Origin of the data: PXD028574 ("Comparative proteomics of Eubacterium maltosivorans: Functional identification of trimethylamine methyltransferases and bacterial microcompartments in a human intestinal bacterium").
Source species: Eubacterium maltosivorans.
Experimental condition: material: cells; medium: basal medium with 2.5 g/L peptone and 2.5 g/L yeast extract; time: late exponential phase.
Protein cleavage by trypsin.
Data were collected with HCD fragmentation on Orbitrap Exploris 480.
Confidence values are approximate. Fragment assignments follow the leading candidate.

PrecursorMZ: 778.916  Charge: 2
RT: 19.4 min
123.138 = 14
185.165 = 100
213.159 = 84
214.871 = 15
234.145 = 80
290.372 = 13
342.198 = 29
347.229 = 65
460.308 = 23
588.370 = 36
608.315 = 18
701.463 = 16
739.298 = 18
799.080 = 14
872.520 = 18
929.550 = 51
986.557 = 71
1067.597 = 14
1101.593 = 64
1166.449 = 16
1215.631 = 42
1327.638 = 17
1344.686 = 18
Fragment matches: 234.145 y2 +SK, 347.229 y3 +I, 460.308 y4 +I, 588.370 y5 +Q, 701.463 y6 +I, 872.520 y8 +GN, 929.550 y9 +G, 986.557 y10 +G, 1101.593 y11 +N[Deamidated], 1215.631 y12 +N, 608.315 y12 2+, 1344.686 y13 +E, 213.159 b2 +VL, 342.198 b3 +E, 1327.638 y13-NH3, 185.165 a2
First choice: VLENN[Deamidated]GGGNIQIISK (high)
Calculated monoisotopic mass: 1555.8206 Da; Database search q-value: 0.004; Taxon: Eubacterium maltosivorans; Neutral mass: 1555.817 Da